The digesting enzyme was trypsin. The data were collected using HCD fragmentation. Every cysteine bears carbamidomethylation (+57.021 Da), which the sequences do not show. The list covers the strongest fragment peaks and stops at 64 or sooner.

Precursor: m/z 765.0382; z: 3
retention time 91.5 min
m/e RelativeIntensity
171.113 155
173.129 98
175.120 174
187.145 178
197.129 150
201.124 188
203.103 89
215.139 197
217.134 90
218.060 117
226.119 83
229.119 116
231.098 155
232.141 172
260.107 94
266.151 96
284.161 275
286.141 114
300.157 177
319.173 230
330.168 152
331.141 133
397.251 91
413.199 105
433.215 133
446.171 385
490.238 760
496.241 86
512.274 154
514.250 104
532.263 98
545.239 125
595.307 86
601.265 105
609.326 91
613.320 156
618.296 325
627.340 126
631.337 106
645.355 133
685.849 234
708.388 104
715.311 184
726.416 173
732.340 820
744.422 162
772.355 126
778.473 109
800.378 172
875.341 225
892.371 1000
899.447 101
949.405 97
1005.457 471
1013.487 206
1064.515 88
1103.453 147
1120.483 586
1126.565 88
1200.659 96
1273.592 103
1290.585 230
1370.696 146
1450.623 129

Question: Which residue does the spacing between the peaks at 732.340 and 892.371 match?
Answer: The gap comes to 160.031. The residue that fits is cysteine (C) with carbamidomethylation, residue mass 160.031.

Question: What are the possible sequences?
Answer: ITSLTEVVCGLDLCNQGNSGR
Chance of being right: 0.99

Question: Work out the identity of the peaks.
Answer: [(892.371, "y8"), (732.340, "y7"), (490.238, "y5"), (1120.483, "y10"), (1005.457, "y9"), (446.171, "internal-CGLD"), (618.296, "y6"), (284.161, "b3-H2O"), (1290.585, "y12"), (319.173, "y3"), (875.341, "y8-NH3"), (215.139, "b2"), (201.124, "internal-SL"), (715.311, "y7-NH3"), (187.145, "a2"), (175.120, "y1"), (232.141, "y2"), (744.422, "b7"), (231.098, "internal-TE"), (330.168, "internal-TEV"), (197.129, "b2-H2O"), (1103.453, "y10-NH3"), (433.215, "y4"), (1450.623, "y13"), (627.340, "b6-H2O"), (218.060, "internal-CG"), (229.119, "internal-EV"), (286.141, "internal-GLD"), (601.265, "y6-NH3"), (173.129, "internal-SL-CO"), (260.107, "internal-VC"), (203.103, "internal-TE-CO")]
Probably mixed in: LGEINVIGEPFLNVNCEHIK/3 at m/z 765.73, with b2 171.113, b3 300.157, y6 800.378, y7 899.447, y8 1013.487, y9 1126.565, y11 1370.696